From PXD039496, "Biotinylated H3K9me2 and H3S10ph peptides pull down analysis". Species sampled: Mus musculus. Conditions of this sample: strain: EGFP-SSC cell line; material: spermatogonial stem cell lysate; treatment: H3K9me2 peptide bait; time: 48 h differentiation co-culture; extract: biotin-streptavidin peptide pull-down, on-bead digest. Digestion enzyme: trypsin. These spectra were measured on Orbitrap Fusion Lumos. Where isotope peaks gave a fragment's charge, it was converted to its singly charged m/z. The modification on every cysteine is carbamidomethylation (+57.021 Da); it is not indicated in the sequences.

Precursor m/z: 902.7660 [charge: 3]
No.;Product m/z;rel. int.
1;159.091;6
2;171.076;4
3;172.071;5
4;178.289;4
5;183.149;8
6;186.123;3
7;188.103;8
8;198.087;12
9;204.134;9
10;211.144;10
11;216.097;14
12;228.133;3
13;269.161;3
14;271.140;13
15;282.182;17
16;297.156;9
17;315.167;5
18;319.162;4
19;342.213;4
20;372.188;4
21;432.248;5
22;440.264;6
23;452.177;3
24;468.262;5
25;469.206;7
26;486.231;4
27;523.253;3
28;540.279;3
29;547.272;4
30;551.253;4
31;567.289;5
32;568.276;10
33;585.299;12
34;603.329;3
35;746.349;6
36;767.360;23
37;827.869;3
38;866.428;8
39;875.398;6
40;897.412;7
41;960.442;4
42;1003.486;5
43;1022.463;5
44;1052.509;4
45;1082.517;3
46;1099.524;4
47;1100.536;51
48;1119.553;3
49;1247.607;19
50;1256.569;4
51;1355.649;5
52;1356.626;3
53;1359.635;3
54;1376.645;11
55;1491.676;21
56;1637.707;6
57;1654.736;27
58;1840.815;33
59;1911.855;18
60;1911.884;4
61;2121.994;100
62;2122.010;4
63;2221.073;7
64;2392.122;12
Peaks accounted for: 204.13 [y2+]; 319.16 [y3+]; 432.25 [y4+]; 547.27 [y5+]; 767.36 [y7+]; 866.43 [y8+]; 1003.49 [y9+]; 1100.54 [y10+]; 1247.61 [y11+]; 1376.65 [y12+]; 1491.68 [y13+]; 746.35 [y13++]; 1654.74 [y14+]; 827.87 [y14++]; 1840.82 [y15+]; 1911.86 [y16+]; 2121.99 [y18+]; 2221.07 [y19+]; 2392.12 [y21+]; 216.10 [b2+]; 315.17 [b3+]; 372.19 [b4+]; 486.23 [b5+]; 585.30 [b6+]; 186.12 [y2-H2O+]; 1082.52 [y10-H2O+]; 1359.64 [y12-NH3+]; 1637.71 [y14-NH3+]; 1052.51 [y18-H2O++]; 198.09 [b2-H2O+]; 297.16 [b3-H2O+]; 469.21 [b5-NH3+]; 567.29 [b6-H2O+]; 568.28 [b6-NH3+]; 188.10 [a2+]; 172.07 [internal GN]; 183.15 [internal PL-CO]; 211.14 [internal PL]; 271.14 [internal VGN]; 282.18 [internal PLA]; 468.26 [internal PLAW]; 159.09 [immonium W]
Rank 1: NTVGNVPLAWYDEFPHVGYDLDGK (prob. 99%)
Theoretical neutral mass: 2705.2762 Da | Precursor error: -0.0 ppm | Explained intensity: 86% | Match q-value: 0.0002 | Protein match: Ribosome biogenesis protein BOP1 (Bop1, P97452) | Neutral mass: 2705.276 Da | Order not fixed by the main ion series: N1-T2, P7-L8, G18-Y19, G23-K24